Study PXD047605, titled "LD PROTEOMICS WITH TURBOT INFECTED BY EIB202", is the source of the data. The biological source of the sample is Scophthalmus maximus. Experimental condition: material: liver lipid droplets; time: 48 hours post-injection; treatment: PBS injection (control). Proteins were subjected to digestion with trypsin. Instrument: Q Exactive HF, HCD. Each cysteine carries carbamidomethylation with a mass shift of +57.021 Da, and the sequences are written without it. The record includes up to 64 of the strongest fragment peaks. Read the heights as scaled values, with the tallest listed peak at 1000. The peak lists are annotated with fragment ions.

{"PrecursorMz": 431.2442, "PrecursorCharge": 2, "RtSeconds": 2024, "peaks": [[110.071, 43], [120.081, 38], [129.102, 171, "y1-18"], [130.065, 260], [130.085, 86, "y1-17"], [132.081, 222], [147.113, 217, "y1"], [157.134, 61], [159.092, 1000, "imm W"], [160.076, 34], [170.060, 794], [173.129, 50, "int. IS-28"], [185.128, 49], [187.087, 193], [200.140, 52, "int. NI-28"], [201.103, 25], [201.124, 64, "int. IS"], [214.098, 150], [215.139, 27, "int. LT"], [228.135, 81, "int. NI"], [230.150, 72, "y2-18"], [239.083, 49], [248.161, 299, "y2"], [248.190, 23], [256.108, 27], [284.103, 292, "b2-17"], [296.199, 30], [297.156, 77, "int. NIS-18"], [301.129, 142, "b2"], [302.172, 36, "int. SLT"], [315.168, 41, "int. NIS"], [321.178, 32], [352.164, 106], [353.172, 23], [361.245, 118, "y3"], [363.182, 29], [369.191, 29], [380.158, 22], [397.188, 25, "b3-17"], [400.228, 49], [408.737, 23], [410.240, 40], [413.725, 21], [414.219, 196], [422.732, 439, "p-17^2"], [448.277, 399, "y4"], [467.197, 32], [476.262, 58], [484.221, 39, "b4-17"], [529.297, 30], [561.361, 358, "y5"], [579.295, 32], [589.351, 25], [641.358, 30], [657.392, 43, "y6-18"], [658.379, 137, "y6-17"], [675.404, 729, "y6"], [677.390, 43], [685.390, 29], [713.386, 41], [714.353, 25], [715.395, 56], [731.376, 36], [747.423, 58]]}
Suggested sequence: WNISLTK, 99%
Formula: C40H64N10O11 | Precursor mass error: -2.0 ppm | Intensity explained: 62% | Backbone bonds with an ion: 6 of 6